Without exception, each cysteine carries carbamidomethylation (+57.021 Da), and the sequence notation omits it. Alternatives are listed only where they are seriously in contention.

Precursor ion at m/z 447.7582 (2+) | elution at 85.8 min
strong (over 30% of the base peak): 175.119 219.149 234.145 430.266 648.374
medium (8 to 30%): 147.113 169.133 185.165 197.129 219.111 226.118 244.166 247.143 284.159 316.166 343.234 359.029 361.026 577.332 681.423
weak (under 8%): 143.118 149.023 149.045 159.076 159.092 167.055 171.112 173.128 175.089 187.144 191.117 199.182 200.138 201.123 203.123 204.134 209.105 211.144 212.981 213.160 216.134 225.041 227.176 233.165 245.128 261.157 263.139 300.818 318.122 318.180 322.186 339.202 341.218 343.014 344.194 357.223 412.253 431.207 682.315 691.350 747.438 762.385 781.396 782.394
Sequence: FVAFPVSK
Est. probability: 99%
Modifications: none
Elemental formula: C45H67N9O10
Theoretical neutral mass: 893.5011 Da
Intensity explained: 57%
Cleavages seen: 6 of 7
Residues whose order the peaks leave open: P5-V6
Marked peaks:
* 147.113 = y1
* 234.145 = y2
* 430.266 = y4
* 577.332 = y5
* 648.374 = y6
* 747.438 = y7
* 247.143 = b2
* 318.180 = b3
* 216.134 = y2-H2O
* 412.253 = y4-H2O
* 219.149 = a2
* 143.118 = int. VA-CO
* 169.133 = int. PV-CO
* 171.112 = int. VA
* 191.117 = int. AF-CO
* 197.129 = int. PV
* 219.111 = int. AF
* 245.128 = int. FP
* 284.159 = int. PVS
* 316.166 = int. AFP
* 344.194 = int. FPV

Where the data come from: Taxon: Rattus norvegicus. Protein digestion was performed with trypsin. Spectra from Q Exactive, fragmentation method HCD.